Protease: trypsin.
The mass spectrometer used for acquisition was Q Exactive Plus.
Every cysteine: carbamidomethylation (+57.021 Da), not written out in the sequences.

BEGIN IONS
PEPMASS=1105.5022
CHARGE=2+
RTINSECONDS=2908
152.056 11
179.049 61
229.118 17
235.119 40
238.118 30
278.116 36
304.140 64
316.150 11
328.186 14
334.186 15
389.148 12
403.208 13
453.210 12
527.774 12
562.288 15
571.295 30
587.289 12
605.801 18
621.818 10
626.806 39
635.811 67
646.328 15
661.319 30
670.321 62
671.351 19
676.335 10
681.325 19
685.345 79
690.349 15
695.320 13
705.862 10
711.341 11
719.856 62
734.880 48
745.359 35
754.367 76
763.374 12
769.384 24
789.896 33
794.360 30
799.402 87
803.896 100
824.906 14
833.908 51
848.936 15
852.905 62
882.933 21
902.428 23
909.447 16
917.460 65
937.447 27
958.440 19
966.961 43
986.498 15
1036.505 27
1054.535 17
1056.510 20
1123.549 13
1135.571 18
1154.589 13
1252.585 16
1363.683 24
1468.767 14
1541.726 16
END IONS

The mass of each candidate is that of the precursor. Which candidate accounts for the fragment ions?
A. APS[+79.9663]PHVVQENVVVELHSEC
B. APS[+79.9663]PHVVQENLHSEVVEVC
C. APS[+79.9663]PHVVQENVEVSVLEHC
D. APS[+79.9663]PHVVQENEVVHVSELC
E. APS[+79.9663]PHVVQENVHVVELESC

APS[+79.9663]PHVVQENLHSEVVEVC, candidate B.

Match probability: 95%
Fragment assignments: 179.05 y1 | 238.12 b3-H3PO4 | 278.12 y2 | 316.15 int SEV | 328.19 int EVV | 334.19 int PHV | 389.15 y3-H2O | 453.21 int HSEV | 571.30 b6-H3PO4 | 587.29 y5-H2O | 646.33 b12-H3PO4++ | 695.32 b12++ | 754.37 b14-H3PO4++ | 794.36 b14-H2O++ | 803.90 b15-H3PO4++ | 852.91 b15++ | 902.43 b16++ | 958.44 y8 | 966.96 b17++ | 1056.51 p-H3PO4++ | 1154.59 b11-H3PO4 | 1252.59 b11 | 1541.73 y13